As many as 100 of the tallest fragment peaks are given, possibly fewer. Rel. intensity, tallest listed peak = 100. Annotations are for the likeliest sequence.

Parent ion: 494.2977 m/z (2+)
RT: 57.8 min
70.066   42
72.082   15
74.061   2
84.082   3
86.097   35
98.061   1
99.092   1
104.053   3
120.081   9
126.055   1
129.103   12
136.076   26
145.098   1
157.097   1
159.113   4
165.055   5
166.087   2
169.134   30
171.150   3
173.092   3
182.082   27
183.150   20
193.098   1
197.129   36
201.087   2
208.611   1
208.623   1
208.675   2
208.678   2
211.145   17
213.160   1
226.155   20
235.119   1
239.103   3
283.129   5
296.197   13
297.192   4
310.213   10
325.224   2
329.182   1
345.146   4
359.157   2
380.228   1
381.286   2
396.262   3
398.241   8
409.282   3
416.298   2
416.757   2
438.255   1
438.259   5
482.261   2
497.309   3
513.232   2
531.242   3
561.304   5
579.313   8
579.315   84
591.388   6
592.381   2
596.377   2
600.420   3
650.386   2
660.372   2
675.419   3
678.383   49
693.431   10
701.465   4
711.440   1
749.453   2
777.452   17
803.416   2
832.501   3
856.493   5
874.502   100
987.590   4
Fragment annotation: y1 182.082, y2 283.129, y4 482.261, y5 579.313, y6 678.383, y7 777.452, y8 874.502, b2 211.145, b3 310.213, b4 409.282, y5-H2O 561.304, y6-H2O 660.372, y7-H2O++ 380.228, y8-H2O 856.493, a2 183.150, a4 381.286, parent 987.590, internal AT-CO 145.098, internal PV-CO 169.134, internal AT 173.092, internal PV 197.129, internal PK 226.155, internal PVV 296.197, internal PKA 297.192, internal VPK 325.224, internal VPKA 396.262, internal PKAT 398.241, internal PVVPKA 592.381, Imm-P 70.066, Imm-V 72.082, Imm-T 74.061, Imm-K-NH3 84.082, Imm-L/I 86.097, Imm-Y 136.076
Call: LPVVPKATY - firm
Mods: none
Formula: C48H78N10O12
Calculated monoisotopic mass: 986.5801 Da
Cleavages seen: 7 of 8
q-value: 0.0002
From protein: Cdc42 effector protein 4 (CDC42EP4, Q9H3Q1)
Protein positions: 190-198
Taxon: Homo sapiens
Order taken from the database: K6-A7

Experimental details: The sample originates from Homo sapiens. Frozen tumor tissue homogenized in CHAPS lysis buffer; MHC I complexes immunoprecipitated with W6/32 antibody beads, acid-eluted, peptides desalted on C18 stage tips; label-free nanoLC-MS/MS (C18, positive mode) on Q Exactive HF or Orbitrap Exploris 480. The spectra come from peptides that were not subjected to protease digestion.